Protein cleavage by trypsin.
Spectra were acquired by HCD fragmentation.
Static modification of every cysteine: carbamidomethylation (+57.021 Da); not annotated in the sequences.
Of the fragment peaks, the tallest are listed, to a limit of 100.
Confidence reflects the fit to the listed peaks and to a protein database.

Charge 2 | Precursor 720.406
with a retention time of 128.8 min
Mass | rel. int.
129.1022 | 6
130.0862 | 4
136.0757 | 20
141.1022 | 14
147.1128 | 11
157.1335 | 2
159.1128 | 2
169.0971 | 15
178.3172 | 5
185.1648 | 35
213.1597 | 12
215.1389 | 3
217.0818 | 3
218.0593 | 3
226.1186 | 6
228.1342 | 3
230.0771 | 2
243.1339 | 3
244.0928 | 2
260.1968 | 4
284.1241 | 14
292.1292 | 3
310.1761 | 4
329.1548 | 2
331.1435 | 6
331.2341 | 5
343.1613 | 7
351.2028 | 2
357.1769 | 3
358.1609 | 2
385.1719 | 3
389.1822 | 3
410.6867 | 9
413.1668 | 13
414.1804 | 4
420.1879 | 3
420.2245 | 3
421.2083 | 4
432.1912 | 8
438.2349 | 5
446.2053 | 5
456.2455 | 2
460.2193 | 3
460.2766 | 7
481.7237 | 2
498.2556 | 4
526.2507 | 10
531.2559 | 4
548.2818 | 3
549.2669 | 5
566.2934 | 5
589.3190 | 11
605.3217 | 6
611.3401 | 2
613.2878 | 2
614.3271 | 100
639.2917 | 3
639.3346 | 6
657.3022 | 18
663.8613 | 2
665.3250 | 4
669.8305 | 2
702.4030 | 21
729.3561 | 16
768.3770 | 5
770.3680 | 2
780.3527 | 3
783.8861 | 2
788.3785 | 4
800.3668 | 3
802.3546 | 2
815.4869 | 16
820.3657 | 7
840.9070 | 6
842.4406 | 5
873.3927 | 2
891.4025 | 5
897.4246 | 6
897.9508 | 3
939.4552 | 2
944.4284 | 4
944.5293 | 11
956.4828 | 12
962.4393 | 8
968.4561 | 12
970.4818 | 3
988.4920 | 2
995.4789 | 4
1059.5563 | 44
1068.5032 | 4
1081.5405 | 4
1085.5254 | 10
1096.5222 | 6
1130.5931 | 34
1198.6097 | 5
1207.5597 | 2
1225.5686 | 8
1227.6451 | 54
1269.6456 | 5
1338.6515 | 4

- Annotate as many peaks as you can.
  147.1128 -> y1 +K, 260.1968 -> y2 +L, 331.2341 -> y3 +A, 460.2766 -> y4 +E, 589.3190 -> y5 +E, 702.4030 -> y6 +L, 815.4869 -> y7 +L, 944.5293 -> y8 +E, 1059.5563 -> y9 +D, 1130.5931 -> y10 +A, 1227.6451 -> y11 +P, 614.3271 -> y11 2+, 663.8613 -> y12 2+ +V, 213.1597 -> b2 +IV, 129.1022 -> y1-H2O, 130.0862 -> y1-NH3, 605.3217 -> y11-H2O 2+, 185.1648 -> a2, 141.1022 -> PA-CO internal, 169.0971 -> PA internal, 215.1389 -> EL-CO internal, 243.1339 -> EL internal, 284.1241 -> PAD internal, 358.1609 -> DEL internal, 413.1668 -> PADE internal, 526.2507 -> PADEL internal, 639.3346 -> PADELL internal

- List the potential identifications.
  IVPADELLEEALK (99%)
Likely also present: CGLTPQYAALENLYQQYK/3 at m/z 720.69, with 218.0593 -> b2, 310.1761 -> y2, 331.1435 -> b3, 432.1912 -> b4, 438.2349 -> y3, 566.2934 -> y4, 657.3022 -> b6, 729.3561 -> y5, 820.3657 -> b7, 842.4406 -> y6, 891.4025 -> b8, 956.4828 -> y7, 962.4393 -> b9, 1085.5254 -> y8, 1198.6097 -> y9, 1269.6456 -> y10